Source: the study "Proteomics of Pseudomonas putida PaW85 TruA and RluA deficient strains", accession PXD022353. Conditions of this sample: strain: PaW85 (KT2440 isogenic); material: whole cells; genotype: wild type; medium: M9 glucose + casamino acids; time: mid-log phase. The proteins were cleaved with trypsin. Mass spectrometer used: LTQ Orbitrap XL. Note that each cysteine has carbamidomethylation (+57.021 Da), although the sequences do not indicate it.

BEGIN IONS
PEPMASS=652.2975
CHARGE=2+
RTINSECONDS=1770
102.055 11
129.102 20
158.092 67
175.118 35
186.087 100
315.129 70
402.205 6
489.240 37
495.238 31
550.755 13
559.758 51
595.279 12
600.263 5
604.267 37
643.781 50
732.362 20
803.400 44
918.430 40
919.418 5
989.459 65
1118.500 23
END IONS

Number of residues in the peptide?
12 residues.

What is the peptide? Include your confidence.
NAEADAKDAQDR, 99%

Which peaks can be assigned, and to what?
mz,ion
186.087,b2
315.129,b3
158.092,a2
989.459,y9
559.758,y10²⁺
643.781,p-NH3²⁺
803.400,y7
918.430,y8
604.267,y5
489.240,y4
175.118,y1
495.238,y9²⁺
1118.500,y10
732.362,y6
550.755,y10-H2O²⁺
595.279,y11²⁺
102.055,Imm-E
402.205,y7²⁺

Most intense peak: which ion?
The identity of the m/z 186.087 peak is b2: the first 2 residues (NA), charge 1+.